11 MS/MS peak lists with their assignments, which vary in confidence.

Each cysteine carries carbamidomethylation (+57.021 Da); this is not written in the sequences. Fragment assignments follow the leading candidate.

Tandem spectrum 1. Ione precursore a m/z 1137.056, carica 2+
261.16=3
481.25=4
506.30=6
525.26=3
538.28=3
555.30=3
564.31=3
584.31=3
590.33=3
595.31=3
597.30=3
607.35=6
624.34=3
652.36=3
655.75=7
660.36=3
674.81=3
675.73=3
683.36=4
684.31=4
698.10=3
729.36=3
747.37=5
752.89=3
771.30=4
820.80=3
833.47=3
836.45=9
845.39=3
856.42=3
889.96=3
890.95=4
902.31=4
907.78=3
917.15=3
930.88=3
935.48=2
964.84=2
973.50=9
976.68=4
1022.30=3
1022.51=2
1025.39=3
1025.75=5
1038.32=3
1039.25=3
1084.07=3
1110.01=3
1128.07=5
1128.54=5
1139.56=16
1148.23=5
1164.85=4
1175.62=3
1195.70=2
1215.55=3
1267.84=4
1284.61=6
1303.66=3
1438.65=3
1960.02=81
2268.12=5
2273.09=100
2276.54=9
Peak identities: 506.30 [y4], 607.35 [y5 +T], 836.45 [y8 +GAT], 1284.61 [y12], 747.37 [b7], 590.33 [y5-NH3], 729.36 [b7-H2O], 1215.55 [b11-H2O], 1128.54 [p-NH3(2+)], 2273.09 [p]
Rank 1: LSATSTWLEDEGFGATTVM[+15.9949]LK - high
Protein match: Hypoxia up-regulated protein 1 (Hyou1, Q9JKR6)
Residues: 775-795
Species: Mus musculus

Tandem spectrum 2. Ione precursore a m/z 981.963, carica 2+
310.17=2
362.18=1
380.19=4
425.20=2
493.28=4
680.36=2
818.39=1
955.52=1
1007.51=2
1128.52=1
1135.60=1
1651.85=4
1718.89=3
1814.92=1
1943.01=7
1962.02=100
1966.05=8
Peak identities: 818.39 [y7], 1128.52 [y9 +FY]
Rank 1: SVQMFELFYSQHFSGR - low

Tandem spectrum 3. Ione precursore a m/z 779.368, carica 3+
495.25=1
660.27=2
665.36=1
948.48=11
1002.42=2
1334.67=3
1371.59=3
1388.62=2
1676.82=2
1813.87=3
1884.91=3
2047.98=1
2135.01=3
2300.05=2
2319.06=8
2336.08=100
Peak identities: 495.25 [y4], 665.36 [y6 +AV], 948.48 [y9 +PAD], 1334.67 [y13], 1676.82 [y17], 1813.87 [y18 +H], 1884.91 [y19 +A], 2047.98 [y20 +Y], 2135.01 [y21 +S], 660.27 [b6], 1002.42 [b10], 1388.62 [b14], 1371.59 [b14-NH3], 2336.08 [p]
Rank 1: NSSYAHGGLDSNGKPADAVYGQK - high
Protein match: Ras GTPase-activating protein-binding protein 1 (G3bp1, P97855)
Residues: 37-59
Species: Mus musculus

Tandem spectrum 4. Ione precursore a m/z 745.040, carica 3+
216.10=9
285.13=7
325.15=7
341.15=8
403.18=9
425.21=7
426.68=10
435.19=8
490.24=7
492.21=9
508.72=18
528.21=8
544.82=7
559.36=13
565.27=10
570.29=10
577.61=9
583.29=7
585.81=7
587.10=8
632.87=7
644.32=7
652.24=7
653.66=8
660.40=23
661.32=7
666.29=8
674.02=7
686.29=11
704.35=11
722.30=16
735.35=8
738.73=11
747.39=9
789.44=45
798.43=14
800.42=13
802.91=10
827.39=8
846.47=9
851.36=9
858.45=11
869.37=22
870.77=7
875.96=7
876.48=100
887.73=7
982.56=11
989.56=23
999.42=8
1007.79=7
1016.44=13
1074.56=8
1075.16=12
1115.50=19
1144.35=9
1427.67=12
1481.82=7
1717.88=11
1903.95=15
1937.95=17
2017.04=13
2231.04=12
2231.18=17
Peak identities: 559.36 [y5], 660.40 [y6 +T], 789.44 [y7 +E], 876.48 [y8 +S], 989.56 [y9 +L], 722.30 [b7], 869.37 [b8 +F], 1016.44 [b9 +F], 1115.50 [b10 +V], 851.36 [b8-H2O]
Rank 1: IM[+15.9949]SGESTFFVELSETASILR - high
Protein match: DNA mismatch repair protein Msh6 (Msh6, P54276)
Residues: 1181-1200
Species: Mus musculus

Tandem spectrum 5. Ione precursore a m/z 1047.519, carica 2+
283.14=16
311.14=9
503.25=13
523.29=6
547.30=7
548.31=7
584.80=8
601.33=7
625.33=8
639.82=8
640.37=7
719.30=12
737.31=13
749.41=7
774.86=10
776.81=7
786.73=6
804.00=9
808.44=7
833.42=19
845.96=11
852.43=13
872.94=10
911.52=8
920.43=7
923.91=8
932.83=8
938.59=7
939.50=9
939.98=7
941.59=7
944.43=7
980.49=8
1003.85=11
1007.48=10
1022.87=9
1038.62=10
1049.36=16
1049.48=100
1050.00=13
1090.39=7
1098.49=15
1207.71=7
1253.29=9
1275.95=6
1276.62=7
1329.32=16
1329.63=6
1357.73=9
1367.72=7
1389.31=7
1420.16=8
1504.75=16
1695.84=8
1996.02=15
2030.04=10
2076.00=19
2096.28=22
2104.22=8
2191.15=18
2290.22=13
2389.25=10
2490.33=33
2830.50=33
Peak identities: 547.30 [y4], 833.42 [y7 +GTQ], 1357.73 [y12], 1504.75 [y13 +M[+15.9949]], 503.25 [b6], 737.31 [b8 +SM[+15.9949]], 719.30 [b8-H2O]
Rank 1: SSAGISSM[+15.9949]PNITVGTQVCLR - high
Protein match: E3 ubiquitin-protein ligase UBR5 (Ubr5, Q80TP3)
Residues: 512-531
Species: Mus musculus

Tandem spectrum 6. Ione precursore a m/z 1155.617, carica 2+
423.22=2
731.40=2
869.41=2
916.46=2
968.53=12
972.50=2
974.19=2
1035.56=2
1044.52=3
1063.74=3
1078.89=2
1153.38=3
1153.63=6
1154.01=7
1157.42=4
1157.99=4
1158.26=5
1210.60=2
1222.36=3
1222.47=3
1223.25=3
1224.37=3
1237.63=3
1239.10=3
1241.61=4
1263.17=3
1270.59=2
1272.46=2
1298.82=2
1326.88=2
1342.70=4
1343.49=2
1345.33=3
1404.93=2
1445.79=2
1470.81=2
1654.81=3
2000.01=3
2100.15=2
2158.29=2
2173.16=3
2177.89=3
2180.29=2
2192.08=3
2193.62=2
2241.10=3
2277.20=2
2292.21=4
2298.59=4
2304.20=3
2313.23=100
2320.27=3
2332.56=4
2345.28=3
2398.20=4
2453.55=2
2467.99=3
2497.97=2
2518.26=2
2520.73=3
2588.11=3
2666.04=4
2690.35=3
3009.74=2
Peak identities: 968.53 [y9], 2173.16 [y21], 1342.70 [b13]
Rank 1: HGYDLSSAISVLVPLGGPVLCR - low

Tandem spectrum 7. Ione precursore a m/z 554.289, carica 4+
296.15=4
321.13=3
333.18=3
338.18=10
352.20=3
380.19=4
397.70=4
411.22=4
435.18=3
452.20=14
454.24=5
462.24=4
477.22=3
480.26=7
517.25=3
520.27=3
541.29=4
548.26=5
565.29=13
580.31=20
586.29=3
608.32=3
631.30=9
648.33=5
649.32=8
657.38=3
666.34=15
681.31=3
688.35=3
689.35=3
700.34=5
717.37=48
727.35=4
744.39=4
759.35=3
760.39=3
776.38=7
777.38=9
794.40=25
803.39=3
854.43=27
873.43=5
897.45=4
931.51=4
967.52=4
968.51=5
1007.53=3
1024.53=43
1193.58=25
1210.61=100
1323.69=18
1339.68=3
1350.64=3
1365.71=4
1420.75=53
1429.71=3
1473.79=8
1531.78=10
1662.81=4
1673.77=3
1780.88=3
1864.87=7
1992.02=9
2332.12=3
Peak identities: 338.18 [y2 +YR], 580.31 [y4 +LE], 717.37 [y5 +H], 854.43 [y6 +H], 1024.53 [y8 +GL], 1210.61 [y9 +W], 1323.69 [y10 +I], 1420.75 [y11 +P], 452.20 [b3 +WQH], 565.29 [b4 +L], 666.34 [b5 +T], 794.40 [b6 +Q], 397.70 [b6(2+)], 700.34 [y5-NH3], 1193.58 [y9-NH3], 1531.78 [y12-NH3], 435.18 [b3-NH3], 548.26 [b4-NH3], 648.33 [b5-H2O], 776.38 [b6-H2O], 873.43 [b7-H2O], 352.20 [internal-HLT], 454.24 [internal-PIWG], 480.26 [internal-QHLT], 517.25 [internal-HHLE]
Rank 1: WQHLTQPIWGLHHLEYR - very high
Protein match: Sodium- and chloride-dependent creatine transporter 1 (Slc6a8, Q8VBW1)
Residues: 591-607
Species: Mus musculus

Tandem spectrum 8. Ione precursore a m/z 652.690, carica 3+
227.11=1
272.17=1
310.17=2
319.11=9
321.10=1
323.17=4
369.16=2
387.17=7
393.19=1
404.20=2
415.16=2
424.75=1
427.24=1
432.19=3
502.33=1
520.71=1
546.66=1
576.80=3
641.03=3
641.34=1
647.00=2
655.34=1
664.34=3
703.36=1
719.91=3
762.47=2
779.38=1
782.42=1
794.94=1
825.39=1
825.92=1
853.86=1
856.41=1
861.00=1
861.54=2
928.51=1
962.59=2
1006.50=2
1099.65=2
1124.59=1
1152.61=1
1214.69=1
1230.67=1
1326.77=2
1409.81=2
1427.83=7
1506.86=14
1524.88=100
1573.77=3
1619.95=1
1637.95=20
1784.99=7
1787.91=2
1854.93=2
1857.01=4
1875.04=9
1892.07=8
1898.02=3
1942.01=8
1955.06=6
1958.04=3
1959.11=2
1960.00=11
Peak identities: none made
Rank 1: not identified

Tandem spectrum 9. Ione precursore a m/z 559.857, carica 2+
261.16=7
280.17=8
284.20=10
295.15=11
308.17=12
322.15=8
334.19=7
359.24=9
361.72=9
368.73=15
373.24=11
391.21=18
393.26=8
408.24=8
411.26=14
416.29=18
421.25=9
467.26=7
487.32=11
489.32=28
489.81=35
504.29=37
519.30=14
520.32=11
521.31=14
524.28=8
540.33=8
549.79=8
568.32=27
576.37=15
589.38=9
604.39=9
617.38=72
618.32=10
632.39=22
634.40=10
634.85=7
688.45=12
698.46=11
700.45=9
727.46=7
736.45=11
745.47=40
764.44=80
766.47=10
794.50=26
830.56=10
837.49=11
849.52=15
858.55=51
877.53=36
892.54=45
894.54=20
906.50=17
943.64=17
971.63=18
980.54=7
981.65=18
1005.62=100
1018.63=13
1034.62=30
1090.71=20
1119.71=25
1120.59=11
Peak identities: none made
Rank 1: not identified

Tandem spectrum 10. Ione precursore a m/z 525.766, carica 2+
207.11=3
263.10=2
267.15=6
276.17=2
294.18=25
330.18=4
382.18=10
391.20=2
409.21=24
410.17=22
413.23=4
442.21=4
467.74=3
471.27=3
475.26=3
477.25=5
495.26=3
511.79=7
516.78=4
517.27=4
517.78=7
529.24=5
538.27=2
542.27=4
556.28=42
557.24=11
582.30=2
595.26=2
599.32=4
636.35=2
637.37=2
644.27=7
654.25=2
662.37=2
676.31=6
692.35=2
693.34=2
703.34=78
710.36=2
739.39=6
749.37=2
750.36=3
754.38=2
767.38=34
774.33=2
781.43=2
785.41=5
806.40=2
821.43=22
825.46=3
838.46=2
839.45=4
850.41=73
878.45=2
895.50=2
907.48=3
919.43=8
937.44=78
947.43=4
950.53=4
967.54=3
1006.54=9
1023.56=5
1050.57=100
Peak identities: 294.18 [y2 +FK], 409.21 [y3 +D], 556.28 [y4 +F], 703.34 [y5 +F], 850.41 [y6 +F], 937.44 [y7 +S], 495.26 [b4], 276.17 [y2-H2O], 391.20 [y3-H2O], 538.27 [y4-H2O], 919.43 [y7-H2O], 330.18 [b3-H2O], 477.25 [b4-H2O], 263.10 [internal-FD], 382.18 [internal-SFF], 410.17 [internal-FFD], 442.21 [internal-FFF], 529.24 [internal-SFFF], 557.24 [internal-FFFD]
Rank 1: LSFFFDFK - very high
Protein match: Fatty acid synthase (Fasn, P19096)
Residues: 144-151
Species: Mus musculus

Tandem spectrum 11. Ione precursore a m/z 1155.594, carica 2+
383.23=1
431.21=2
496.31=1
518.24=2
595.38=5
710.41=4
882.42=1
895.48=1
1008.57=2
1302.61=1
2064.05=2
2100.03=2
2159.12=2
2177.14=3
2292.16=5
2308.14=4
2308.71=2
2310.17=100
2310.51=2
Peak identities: 710.41 [y5], 383.23 [b4], 895.48 [b8], 2310.17 [p]
Rank 1: TLPADFHIKMVESMKYPFR - low

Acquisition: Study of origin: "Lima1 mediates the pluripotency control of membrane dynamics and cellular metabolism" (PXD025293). The sample is from Mus musculus. Protease: trypsin. The mass spectrometer used for acquisition was timsTOF Pro. Fragments with a clear isotope pattern were recalculated as singly charged ions.